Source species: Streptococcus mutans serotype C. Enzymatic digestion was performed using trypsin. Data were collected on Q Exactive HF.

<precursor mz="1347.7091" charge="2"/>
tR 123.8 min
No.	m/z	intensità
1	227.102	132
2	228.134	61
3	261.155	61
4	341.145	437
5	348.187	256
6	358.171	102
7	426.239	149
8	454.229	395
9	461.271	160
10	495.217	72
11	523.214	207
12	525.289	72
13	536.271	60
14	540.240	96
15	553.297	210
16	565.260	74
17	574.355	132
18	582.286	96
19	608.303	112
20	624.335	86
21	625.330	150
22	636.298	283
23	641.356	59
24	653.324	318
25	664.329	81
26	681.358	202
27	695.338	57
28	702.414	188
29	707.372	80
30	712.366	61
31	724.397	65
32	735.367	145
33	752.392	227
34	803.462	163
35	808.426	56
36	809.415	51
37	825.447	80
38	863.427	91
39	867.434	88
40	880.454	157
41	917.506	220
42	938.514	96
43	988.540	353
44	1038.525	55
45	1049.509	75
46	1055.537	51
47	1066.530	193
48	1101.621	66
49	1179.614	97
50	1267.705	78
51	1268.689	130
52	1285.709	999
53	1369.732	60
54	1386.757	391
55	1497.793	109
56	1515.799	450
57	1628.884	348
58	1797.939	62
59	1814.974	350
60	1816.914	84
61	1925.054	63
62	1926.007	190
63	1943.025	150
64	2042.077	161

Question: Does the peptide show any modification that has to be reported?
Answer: No, nothing to report.

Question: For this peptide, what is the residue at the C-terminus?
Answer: Residue: lysine (K).

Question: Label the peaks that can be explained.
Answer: 227.102 [PE internal], 228.134 [NI internal], 261.155 [y2], 341.145 [PEN internal], 348.187 [y3], 454.229 [PENI internal], 461.271 [y4], 523.214 [b6-NH3], 540.240 [b6], 553.297 [PENIV internal], 574.355 [y5], 625.330 [a7], 636.298 [b7-NH3], 653.324 [b7], 681.358 [PENIVQ internal], 702.414 [y7], 724.397 [a8], 735.367 [b8-NH3], 752.392 [b8], 803.462 [y8], 863.427 [b9-NH3], 880.454 [b9], 917.506 [y9], 988.540 [y10], 1049.509 [b10-NH3], 1066.530 [b10], 1101.621 [y11], 1179.614 [b11], 1267.705 [y13-H2O], 1268.689 [y13-NH3], 1285.709 [y13], 1369.732 [y14-NH3], 1386.757 [y14], 1497.793 [y15-H2O], 1515.799 [y15], 1628.884 [y16], 1797.939 [y17-NH3], 1814.974 [y17], 1926.007 [y18-NH3], 1943.025 [y18], 2042.077 [y19]

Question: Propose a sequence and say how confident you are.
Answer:
1) AGAPENIVQWIETPSIANTGALISNK - very strong, 99%